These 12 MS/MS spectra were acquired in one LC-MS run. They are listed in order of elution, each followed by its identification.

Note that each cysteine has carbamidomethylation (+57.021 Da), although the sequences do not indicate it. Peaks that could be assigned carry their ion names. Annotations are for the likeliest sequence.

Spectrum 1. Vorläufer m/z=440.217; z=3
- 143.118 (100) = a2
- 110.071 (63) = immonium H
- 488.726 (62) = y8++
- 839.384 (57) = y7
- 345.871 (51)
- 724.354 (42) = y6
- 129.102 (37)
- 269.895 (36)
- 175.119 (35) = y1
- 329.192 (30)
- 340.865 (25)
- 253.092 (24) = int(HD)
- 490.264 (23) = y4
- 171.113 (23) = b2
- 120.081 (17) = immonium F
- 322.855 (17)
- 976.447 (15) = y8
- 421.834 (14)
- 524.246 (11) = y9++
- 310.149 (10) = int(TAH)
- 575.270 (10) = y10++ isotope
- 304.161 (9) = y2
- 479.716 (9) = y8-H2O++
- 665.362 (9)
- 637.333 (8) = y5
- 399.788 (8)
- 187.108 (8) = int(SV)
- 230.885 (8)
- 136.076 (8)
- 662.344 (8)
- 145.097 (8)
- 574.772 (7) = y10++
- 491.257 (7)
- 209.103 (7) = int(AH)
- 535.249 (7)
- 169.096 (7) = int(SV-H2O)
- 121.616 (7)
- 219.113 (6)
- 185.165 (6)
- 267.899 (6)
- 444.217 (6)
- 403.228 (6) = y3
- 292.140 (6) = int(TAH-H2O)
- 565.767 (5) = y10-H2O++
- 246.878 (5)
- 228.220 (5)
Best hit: AVTAHDSFSVER (near certain)
Chemical formula: C56H87N17O20
From protein: Ribose 5-phosphate isomerase (ASPBRDRAFT_38925, A0A1L9UXU9)
Residues: 93-104
Residues the ladder does not order: A1-V2

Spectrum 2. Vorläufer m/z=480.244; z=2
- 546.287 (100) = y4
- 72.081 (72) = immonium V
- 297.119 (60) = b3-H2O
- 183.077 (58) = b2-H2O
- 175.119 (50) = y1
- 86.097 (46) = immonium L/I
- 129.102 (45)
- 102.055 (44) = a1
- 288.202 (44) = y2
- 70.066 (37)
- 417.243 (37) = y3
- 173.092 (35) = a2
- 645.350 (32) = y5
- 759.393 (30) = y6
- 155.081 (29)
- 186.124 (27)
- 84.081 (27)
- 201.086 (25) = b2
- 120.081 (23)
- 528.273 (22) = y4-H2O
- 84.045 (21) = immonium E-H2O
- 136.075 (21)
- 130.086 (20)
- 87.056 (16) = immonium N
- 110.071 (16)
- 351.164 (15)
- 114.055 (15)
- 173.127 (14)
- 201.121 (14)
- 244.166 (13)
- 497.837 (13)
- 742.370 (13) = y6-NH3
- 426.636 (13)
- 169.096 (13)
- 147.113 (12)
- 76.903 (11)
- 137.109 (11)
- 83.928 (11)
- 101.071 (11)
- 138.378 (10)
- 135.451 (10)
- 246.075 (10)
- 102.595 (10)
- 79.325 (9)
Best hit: EANVEELR (near certain)
Chemical formula: C39H66N12O16
From protein: Glucose-6-phosphate isomerase (ASPBRDRAFT_43188, A0A1L9UJF7)
Residues: 79-86
Residues the ladder does not order: E1-A2

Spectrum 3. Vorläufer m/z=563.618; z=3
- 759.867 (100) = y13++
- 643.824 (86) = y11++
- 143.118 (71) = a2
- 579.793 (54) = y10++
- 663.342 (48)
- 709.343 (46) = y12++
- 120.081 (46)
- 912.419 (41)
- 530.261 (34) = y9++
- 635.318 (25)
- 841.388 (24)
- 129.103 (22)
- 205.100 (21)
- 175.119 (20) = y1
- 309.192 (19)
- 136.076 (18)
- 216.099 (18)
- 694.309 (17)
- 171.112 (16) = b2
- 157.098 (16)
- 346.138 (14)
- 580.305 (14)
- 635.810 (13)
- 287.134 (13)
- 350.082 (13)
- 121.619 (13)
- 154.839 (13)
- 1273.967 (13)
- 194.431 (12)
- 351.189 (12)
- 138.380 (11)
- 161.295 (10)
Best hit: GLTMQVAVERDEQGR (very likely)
Chemical formula: C68H117N23O25S
From protein: Fatty acid synthase subunit beta (ASPBRDRAFT_194025, A0A1L9UV02)
Residues: 1863-1877
Residues the ladder does not order: G1-L2, A7-G14

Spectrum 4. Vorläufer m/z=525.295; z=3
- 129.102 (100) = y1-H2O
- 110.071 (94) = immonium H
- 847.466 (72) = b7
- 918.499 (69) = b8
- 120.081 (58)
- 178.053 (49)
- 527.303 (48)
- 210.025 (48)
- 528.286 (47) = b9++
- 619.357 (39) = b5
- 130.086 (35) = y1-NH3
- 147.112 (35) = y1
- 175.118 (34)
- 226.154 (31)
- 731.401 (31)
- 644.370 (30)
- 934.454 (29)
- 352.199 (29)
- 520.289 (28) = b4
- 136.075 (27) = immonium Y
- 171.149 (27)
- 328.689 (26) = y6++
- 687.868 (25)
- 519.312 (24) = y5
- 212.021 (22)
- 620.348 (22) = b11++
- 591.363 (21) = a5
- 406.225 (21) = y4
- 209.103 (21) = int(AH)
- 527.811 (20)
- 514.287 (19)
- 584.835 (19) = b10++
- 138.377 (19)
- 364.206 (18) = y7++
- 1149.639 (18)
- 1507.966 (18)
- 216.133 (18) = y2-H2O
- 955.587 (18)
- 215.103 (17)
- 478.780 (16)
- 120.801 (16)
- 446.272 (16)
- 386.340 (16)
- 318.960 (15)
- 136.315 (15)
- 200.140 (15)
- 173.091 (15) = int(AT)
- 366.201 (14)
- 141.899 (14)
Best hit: RLYSVLDAHLATSK (near certain)
Chemical formula: C70H116N20O21
From protein: Glutathione S-transferase (ASPBRDRAFT_38559, A0A1L9UWS4)
Residues: 145-158
Residues the ladder does not order: R1-S4, L6-D7, T12-S13

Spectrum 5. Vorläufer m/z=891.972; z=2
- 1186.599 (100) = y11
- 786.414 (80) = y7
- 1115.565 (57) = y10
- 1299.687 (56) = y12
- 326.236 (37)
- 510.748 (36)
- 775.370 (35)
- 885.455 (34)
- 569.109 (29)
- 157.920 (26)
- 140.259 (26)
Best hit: NALNALAETVPDAAERK (very likely)
Chemical formula: C75H127N23O27
From protein: UTP--glucose-1-phosphate uridylyltransferase (ASPBRDRAFT_59659, A0A1L9U4G0)
Residues: 50-66
Residues the ladder does not order: N1-A5, E8-V10, P11-K17

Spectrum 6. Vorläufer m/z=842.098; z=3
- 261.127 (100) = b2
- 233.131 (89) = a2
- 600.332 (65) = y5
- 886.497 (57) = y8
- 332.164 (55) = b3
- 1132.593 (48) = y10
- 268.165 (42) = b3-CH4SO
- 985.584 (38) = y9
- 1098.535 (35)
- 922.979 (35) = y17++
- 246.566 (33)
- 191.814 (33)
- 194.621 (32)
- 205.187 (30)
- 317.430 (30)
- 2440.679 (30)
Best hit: M(+15.99)LASNFLAQSEALM(+15.99)VGKTPEQVK (very likely)
Chemical formula: C109H182N28O36S2
From protein: Glucose-6-phosphate isomerase (ASPBRDRAFT_43188, A0A1L9UJF7)
Residues: 429-451
Residues the ladder does not order: M1-L2, S4-F6, L7-L13, G16-T18, P19-K23

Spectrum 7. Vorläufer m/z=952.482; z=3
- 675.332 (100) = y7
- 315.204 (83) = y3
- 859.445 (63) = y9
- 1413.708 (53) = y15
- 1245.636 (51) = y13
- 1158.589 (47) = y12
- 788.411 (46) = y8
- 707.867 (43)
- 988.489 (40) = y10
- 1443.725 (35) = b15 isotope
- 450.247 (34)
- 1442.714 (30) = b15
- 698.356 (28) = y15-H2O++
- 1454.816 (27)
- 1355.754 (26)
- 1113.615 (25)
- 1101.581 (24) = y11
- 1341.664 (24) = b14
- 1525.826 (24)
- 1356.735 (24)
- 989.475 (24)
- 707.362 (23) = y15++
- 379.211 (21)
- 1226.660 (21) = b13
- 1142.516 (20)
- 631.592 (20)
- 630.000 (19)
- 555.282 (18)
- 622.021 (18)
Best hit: AKPELGIQFGAGGDTPASGLEAIGTSDPAK (very likely)
Chemical formula: C124H199N33O44
From protein: Zn(2)-C6 fungal-type domain-containing protein (ASPBRDRAFT_54896, A0A1L9UJ56)
Residues: 195-224
Residues the ladder does not order: A1-G13, P16-A17, G24-D27, P28-K30

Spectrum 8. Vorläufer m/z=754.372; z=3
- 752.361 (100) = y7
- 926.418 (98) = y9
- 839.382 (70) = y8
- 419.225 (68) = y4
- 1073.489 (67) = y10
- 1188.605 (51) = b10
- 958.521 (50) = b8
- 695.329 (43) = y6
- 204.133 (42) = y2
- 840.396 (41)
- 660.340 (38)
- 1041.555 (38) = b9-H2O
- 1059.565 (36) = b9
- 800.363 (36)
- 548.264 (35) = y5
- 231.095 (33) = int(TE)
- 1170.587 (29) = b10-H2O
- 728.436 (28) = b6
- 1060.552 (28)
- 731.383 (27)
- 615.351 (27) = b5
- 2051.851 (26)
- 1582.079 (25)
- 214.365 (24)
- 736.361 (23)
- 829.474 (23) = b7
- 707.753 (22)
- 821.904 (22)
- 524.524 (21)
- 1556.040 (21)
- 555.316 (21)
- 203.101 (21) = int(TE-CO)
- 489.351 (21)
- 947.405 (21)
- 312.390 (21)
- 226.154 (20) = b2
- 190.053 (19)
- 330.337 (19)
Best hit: KPFLELTETEFSSGFESQGK (near certain)
Chemical formula: C102H153N23O35
From protein: Oxidoreductase (ASPBRDRAFT_202264, A0A1L9UZY0)
Residues: 97-116
Residues the ladder does not order: K1-P2, F3-E5, S17-Q18, G19-K20

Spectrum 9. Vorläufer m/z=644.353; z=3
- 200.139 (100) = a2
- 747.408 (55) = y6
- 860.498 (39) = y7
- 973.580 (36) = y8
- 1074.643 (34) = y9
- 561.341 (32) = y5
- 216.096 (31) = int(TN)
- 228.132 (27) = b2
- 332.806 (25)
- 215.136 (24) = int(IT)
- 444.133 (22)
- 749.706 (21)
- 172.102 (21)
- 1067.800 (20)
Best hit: NITNLDWTLIWATNKK (very likely)
Chemical formula: C89H139N23O25
From protein: glutamate--tRNA ligase (ASPBRDRAFT_157151, A0A1L9UCD9)
Residues: 494-509
Residues the ladder does not order: N1-I2, T3-W7, A12-K16

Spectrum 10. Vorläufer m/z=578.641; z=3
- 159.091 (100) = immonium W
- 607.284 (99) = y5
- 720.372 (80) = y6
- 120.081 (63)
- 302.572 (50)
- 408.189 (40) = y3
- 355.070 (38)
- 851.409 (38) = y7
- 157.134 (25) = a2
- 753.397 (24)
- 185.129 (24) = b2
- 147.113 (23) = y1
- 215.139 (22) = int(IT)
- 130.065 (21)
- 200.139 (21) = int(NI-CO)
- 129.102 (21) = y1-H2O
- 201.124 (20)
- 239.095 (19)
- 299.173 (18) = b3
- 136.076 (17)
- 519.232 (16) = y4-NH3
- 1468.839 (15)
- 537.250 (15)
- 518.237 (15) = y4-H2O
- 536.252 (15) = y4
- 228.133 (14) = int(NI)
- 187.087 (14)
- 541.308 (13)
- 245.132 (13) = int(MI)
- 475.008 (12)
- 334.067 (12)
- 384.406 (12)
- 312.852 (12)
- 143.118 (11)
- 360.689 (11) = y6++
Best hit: LANITLAWMIAQCTK (near certain)
Chemical formula: C77H128N20O21S2
From protein: T6SS Phospholipase effector Tle1-like catalytic domain-containing protein (ASPBRDRAFT_167625, A0A1L9V2E8)
Residues: 257-271
Residues the ladder does not order: L1-A2, I4-W8, C13-T14

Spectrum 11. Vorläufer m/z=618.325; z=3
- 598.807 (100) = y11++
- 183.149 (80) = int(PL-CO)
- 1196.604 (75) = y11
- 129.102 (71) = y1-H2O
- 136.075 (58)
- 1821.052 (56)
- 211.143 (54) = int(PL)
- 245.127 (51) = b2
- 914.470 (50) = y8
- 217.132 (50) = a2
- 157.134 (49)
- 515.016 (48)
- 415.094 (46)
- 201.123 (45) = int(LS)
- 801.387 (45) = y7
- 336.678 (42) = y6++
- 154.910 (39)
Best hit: FPLLDAPNALEHMLSGK (very likely)
Chemical formula: C84H133N21O24S
From protein: Enoyl reductase (ER) domain-containing protein (ASPBRDRAFT_131303, A0A1L9UD52)
Residues: 313-329
Residues the ladder does not order: F1-P2, L3-A6, P7-A9, H12-K17

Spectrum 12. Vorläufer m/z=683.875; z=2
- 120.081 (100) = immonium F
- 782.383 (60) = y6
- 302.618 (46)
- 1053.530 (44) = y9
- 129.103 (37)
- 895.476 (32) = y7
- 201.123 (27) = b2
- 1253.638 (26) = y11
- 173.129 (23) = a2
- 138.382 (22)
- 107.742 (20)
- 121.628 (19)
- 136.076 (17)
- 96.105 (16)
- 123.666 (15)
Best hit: ISLSALTEMVFR (very likely)
Chemical formula: C61H103N15O18S
From protein: PCI domain-containing protein (ASPBRDRAFT_194194, A0A1L9UNM1)
Residues: 276-287
Residues the ladder does not order: S4-A5, T7-R12

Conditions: Sample origin: Aspergillus brasiliensis CBS 101740. Conditions of this sample: strain: CBS 101740; material: conidia; treatment: pulsed light; dose: 1.24 J/cm2. Peptides were generated by digestion with trypsin. The peptides were measured on Q Exactive HF.